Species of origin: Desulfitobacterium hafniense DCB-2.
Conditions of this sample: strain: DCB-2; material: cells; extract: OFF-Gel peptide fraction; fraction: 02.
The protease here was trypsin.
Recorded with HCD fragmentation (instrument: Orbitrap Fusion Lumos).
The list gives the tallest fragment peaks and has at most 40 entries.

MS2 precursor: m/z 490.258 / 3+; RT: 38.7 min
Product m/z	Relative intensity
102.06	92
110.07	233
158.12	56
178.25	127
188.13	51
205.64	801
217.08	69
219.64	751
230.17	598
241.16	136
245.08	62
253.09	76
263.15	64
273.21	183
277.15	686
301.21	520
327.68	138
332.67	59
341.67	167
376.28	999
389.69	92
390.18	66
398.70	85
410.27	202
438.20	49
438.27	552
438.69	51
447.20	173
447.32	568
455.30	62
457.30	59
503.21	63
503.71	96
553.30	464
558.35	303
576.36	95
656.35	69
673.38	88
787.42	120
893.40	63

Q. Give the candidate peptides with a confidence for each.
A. [+229.1629]-AHDENN[-17.0265]EAK[+229.1629]
Est. probability: 0.85
Alternative assignments: [+229.1629]-AHDEN[-17.0265]NEAK[+229.1629] 0.05
The doubt is over which residue is modified.

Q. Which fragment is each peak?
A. 102.06 [imm E], 110.07 [imm H], 217.08 [internal DE-CO], 219.64 [b2^2], 230.17 [intact tag], 245.08 [internal DE], 253.09 [internal HD], 273.21 [a1], 277.15 [b3^2], 301.21 [b1], 332.67 [b4-H2O^2], 341.67 [b4^2], 376.28 [y1], 389.69 [b5-H2O^2], 390.18 [b5-NH3^2], 398.70 [b5^2], 410.27 [a2], 438.20 [b6-H2O^2], 438.27 [b2], 438.69 [b6-NH3^2], 447.20 [b6^2], 447.32 [y2], 503.21 [b7-NH3^2], 553.30 [b3], 558.35 [y3-H2O], 576.36 [y3], 656.35 [y4-NH3], 673.38 [y4], 787.42 [y5], 893.40 [b6]

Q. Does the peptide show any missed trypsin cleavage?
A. No.